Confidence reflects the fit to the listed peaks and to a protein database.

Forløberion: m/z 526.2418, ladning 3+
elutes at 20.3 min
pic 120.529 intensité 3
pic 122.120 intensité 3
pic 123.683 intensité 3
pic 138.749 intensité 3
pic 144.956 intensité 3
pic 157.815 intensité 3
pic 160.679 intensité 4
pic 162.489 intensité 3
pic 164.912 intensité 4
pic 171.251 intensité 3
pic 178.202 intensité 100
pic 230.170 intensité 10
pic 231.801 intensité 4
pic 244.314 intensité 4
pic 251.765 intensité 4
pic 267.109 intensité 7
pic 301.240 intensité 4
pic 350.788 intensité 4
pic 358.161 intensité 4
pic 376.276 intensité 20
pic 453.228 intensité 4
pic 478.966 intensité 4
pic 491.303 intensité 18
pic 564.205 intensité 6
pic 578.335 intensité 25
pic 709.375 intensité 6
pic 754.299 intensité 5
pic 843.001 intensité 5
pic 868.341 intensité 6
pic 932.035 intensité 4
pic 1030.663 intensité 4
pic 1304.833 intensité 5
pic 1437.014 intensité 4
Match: EHEADTANMSDK(+229.16), near certain
Formula: C60[13C]4H102N17[15N]O26S | Calculated mass: 1575.7038 Da | Intensity explained: 36% | Backbone bonds with an ion: 6 of 11 | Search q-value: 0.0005 | From protein: N-alpha-acetyltransferase 15, NatA auxiliary subunit (Naa15, Q80UM3) | Precursor neutral mass: 1575.704 Da | Residues the ladder does not order: E1-H2, E3-A7
Annotated peaks:
| m/z | ion |
|---|---|
| 578.335 | y3 |
| 376.276 | y1 |
| 491.303 | y2 |
| 230.170 | whole tag |
| 267.109 | b2 |
| 564.205 | b5-H2O |
| 709.375 | y4 |
| 868.341 | b8 |
| 754.299 | b7 |

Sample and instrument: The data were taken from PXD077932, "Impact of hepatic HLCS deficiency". organism=Mus musculus. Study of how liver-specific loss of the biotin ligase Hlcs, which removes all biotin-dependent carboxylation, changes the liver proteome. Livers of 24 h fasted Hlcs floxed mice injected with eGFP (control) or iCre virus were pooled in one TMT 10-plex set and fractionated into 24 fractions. Conditions of this sample: run type: fraction series; material: liver; genotype: Hlcs floxed; time: 24 h fasted; tmt mix: eGFP-injected control and iCre-injected Hlcs liver knockout; fraction: 24. Digestion: trypsin. Acquisition details: instrument Orbitrap Fusion Lumos, fragmentation HCD.